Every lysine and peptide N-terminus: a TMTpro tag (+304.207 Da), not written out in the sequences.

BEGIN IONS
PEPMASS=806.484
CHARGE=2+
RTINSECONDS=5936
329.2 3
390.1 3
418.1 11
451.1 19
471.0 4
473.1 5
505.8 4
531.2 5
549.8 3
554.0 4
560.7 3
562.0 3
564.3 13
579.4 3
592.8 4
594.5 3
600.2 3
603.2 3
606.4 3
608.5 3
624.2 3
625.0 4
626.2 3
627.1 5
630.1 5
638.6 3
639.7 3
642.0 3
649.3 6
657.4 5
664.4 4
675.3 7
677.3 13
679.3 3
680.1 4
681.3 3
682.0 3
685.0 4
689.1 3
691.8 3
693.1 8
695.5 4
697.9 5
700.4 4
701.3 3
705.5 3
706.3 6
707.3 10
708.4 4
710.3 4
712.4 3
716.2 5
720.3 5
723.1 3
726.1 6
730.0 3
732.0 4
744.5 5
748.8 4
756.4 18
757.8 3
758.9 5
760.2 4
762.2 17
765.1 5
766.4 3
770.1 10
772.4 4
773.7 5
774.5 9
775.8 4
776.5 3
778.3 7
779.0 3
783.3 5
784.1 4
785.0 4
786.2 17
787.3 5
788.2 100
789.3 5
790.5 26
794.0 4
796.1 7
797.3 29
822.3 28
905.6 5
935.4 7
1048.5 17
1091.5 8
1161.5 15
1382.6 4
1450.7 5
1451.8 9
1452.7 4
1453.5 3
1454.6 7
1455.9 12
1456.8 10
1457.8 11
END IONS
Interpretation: SEWDILLK
Certainty: very strong
Elemental formula: C63[13C]14H124N12[15N]4O20
Calculated mass: 1610.9529 Da
Cleavages seen: 6 of 7
Protein's organism: Homo sapiens
Neutral mass: 1610.953 Da
Order not fixed by the main ion series: S1-E2
Interpreted peaks: [(451.1, "y1+"), (564.3, "y2+"), (677.3, "y3+"), (679.3, "a3+"), (707.3, "b3+"), (708.4, "b3+ iso1"), (790.5, "y4+"), (797.3, "parent-H2O++"), (822.3, "b4+"), (935.4, "b5+"), (1048.5, "b6+"), (1091.5, "y6+"), (1161.5, "b7+")]

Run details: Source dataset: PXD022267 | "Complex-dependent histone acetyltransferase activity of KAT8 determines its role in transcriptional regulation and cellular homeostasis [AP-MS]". The sample derives from Homo sapiens. Anti-FLAG M2 immunoprecipitation from THP-1 lysates, on-bead LysC/trypsin digestion, TMTpro 16-plex labelling, high-pH reversed-phase fractionation into superfractions; nanoAcquity UPLC, 50 cm EasySpray column, Orbitrap Fusion Lumos SPS-MS3. Sample conditions: strain: THP-1; material: cells, anti-FLAG immunoprecipitate; treatment: anti-FLAG pull-down; mixed bait: parental, FLAG-KANSL2, FLAG-KANSL3, FLAG-KAT8. The enzyme used for digestion was trypsin. Mass spectrometer Orbitrap Fusion Lumos, fragmentation CID. The fragment scans are low resolution (about ±0.5 m/z).